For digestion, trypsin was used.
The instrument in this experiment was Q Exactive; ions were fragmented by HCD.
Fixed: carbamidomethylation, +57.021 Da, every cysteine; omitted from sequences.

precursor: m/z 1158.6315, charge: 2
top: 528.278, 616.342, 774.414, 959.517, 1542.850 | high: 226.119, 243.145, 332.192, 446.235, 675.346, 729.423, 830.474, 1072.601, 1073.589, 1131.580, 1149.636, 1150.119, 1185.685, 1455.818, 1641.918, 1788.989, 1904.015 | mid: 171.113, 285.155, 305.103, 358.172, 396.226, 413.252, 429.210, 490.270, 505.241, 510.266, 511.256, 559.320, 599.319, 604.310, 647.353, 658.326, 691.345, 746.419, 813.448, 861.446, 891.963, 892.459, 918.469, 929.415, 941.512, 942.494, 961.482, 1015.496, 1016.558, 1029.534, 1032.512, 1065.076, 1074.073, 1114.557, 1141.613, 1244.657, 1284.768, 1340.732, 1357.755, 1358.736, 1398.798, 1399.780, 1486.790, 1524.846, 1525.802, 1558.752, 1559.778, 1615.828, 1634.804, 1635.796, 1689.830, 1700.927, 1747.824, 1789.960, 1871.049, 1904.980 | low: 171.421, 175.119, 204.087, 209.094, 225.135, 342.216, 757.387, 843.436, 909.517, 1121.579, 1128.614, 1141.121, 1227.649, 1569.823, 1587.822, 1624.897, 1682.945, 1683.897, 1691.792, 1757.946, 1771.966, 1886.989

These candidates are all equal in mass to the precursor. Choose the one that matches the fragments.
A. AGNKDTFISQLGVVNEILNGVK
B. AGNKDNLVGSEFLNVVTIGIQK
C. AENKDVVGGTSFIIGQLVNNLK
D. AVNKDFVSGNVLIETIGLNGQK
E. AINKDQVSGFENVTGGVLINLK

Answer: D (AVNKDFVSGNVLIETIGLNGQK).

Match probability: 99%
Ions assigned: b2 171.113, internal NK 243.145, b3 285.155, y3 332.192, internal VNK 342.216, internal NKD 358.172, b4-NH3 396.226, b4 413.252, y4-NH3 429.210, y4 446.235, internal KDFV 490.270, internal NKDF 505.241, b5-H2O 510.266, b5-NH3 511.256, b5 528.278, y5 559.320, y6-NH3 599.319, y6 616.342, a6 647.353, b6-NH3 658.326, b6 675.346, y7 729.423, a7 746.419, b7-NH3 757.387, b7 774.414, y8-NH3 813.448, y8 830.474, b8-H2O 843.436, b8 861.446, b9 918.469, y9-H2O 941.512, y9-NH3 942.494, y9 959.517, y19++ 1016.558, b10 1032.512, y20-NH3++ 1065.076, y10 1072.601, y20++ 1073.589, b11-NH3 1114.557, b11 1131.580, p-H2O++ 1149.636, p-NH3++ 1150.119, y11 1185.685, b12-NH3 1227.649, b12 1244.657, b13-NH3 1340.732, b13 1357.755, y13 1398.798, y14 1455.818, b14 1486.790, y15-H2O 1524.846, y15 1542.850, b15-H2O 1569.823, y16-NH3 1624.897, y16 1641.918, b16-NH3 1683.897, b16 1700.927, b17 1757.946, y17-NH3 1771.966, y17 1788.989, y18-NH3 1886.989, y18 1904.015